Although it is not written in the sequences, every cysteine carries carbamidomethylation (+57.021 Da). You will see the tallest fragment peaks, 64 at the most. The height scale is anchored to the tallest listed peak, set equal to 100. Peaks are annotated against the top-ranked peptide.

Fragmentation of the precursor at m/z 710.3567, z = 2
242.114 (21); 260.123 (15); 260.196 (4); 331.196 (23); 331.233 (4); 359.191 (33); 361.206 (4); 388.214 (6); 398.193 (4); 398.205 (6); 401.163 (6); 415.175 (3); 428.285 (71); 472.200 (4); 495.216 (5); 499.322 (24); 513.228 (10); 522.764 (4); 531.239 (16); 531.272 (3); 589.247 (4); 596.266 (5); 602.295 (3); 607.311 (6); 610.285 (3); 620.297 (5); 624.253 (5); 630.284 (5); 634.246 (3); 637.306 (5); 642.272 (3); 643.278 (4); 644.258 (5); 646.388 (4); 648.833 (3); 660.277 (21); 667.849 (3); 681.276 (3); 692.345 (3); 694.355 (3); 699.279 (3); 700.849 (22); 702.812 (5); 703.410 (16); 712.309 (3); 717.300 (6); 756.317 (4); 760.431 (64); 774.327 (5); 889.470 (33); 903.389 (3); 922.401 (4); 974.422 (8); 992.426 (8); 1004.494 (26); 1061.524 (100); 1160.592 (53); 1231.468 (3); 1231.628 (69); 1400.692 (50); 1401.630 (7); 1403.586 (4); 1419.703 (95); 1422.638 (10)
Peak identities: {"b3-H2O": 242.114, "b3": 260.123, "y2": 260.196, "a4": 331.196, "y3": 331.233, "b4": 359.191, "b5-H2O": 398.205, "int. VGDE": 401.163, "y4": 428.285, "y5": 499.322, "b6-H2O": 513.228, "b6": 531.239, "y11 2+": 531.272, "y13-H2O 2+": 607.311, "b7-H2O": 642.272, "y6": 646.388, "b7": 660.277, "y7": 703.410, "b8": 717.300, "b9-H2O": 756.317, "y8": 760.431, "b9": 774.327, "y9": 889.470, "b10-H2O": 903.389, "b11-H2O": 974.422, "b11": 992.426, "y10": 1004.494, "y11": 1061.524, "y12": 1160.592, "y13": 1231.628, "precursor": 1419.703}
Top candidate: STAVGDEGGFAPALK (high, 99%)
Elemental formula: C62H98N16O22; Theoretical neutral mass: 1418.7042 Da; Precursor mass error: -3.7 ppm; Bond coverage: 12 of 14; Protein's organism: Akkermansia muciniphila; Measured neutral mass: 1418.699 Da

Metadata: Species: Akkermansia muciniphila ATCC BAA-835. Protein digestion was performed with trypsin. Instrument used: timsTOF Pro.